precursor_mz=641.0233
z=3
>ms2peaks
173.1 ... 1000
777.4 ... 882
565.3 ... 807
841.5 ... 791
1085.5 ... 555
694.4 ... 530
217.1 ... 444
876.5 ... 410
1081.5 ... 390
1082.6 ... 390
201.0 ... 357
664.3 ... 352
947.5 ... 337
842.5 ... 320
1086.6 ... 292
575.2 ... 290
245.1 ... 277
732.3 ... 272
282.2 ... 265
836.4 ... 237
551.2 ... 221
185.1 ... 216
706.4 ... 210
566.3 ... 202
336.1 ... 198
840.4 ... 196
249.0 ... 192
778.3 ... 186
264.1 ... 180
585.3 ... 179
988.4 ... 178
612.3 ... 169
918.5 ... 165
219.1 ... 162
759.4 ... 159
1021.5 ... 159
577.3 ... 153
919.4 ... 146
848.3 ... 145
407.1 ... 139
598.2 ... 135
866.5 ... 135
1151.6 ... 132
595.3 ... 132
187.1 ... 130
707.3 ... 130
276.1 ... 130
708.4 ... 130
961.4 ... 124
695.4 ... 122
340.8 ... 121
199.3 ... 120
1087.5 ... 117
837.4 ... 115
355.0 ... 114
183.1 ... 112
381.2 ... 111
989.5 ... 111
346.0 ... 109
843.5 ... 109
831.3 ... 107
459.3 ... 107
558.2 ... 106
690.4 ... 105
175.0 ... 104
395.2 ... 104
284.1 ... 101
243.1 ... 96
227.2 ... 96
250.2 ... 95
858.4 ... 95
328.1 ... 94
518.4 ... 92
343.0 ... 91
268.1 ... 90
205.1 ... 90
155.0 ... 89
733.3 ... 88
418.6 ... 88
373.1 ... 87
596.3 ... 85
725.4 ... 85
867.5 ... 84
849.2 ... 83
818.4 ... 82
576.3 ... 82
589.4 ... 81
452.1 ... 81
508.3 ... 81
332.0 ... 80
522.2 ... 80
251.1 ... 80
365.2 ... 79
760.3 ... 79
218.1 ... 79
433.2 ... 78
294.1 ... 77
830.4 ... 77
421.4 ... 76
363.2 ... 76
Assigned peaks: 185.1 is y1+ +R[+10.0083]; 282.2 is y2+ +P; 395.2 is y3+ +L; 508.3 is y4+ +L; 565.3 is y5+ +G; 694.4 is y6+ +E; 841.5 is y7+ +F; 421.4 is y7++; 988.4 is y8+ +F; 1085.5 is y9+ +P; 664.3 is y11++ +LQ; 365.2 is b3+ +LK[+8.0142]D; 183.1 is b3++; 595.3 is b5+ +ET; 264.1 is y2-H2O+; 690.4 is b6-H2O+; 818.4 is b7-H2O+; 836.4 is b7+ or y14++; 566.3 is y5+ 13C; 695.4 is y6+ 13C; 842.5 is y7+ 13C; 989.5 is y8+ 13C; 1086.6 is y9+ 13C
Possible peptides: {"LK[+8.0142]DETLQPFFEGLLPR[+10.0083]": "near certain"}
Mods: a heavy SILAC label on K2 and a heavy SILAC label on R16 | Calculated mass: 1920.0476 Da | Error: +0.3 ppm | Matched intensity: 32% | Cleavages seen: 11 of 15 | Protein match: Pre-mRNA-splicing factor CWC22 homolog (CWC22, Q9HCG8) | Protein's organism: Homo sapiens | Observed mass: 1920.048 Da | Order taken from the database: L1-D3, E4-T5, L6-Q7

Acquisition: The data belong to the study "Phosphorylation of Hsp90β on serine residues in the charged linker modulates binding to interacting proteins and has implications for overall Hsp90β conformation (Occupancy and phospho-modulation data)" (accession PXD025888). This sample is of Homo sapiens origin. The instrument was Orbitrap Fusion. MS2 resolution: low (0.5 m/z tolerance).